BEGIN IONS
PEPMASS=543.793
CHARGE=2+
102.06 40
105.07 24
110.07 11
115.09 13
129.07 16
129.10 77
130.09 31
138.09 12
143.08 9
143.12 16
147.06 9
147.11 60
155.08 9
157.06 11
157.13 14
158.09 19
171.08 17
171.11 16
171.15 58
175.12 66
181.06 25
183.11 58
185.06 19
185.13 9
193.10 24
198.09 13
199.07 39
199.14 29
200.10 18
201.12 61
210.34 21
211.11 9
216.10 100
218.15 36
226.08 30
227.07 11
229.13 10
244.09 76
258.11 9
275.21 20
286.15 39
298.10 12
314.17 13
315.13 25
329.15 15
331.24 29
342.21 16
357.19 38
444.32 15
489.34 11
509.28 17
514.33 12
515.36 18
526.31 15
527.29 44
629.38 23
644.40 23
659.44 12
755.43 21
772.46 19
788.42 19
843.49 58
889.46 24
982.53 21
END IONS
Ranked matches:
1. NEAQEALLAK 0.99
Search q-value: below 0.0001
Precursor neutral mass: 1085.571 Da
Order taken from the database: N1-E2
Annotation:
imm(E)	102.06
y1-H2O	129.10
y1-NH3	130.09
y1	147.11
y2-NH3	201.12
a2	216.10
y2	218.15
b2-H2O	226.08
b2-NH3	227.07
b2	244.09
b3-NH3	298.10
internal EAL	314.17
b3	315.13
internal EAQ	329.15
y3	331.24
y4	444.32
y5	515.36
y6	644.40
y7-NH3	755.43
y7	772.46
y8	843.49

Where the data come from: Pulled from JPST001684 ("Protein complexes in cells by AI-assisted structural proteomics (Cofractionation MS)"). Species of origin: Bacillus subtilis subsp. subtilis str. 168. Experimental condition: strain: 168. enzyme=trypsin. Analysis was carried out on Q Exactive.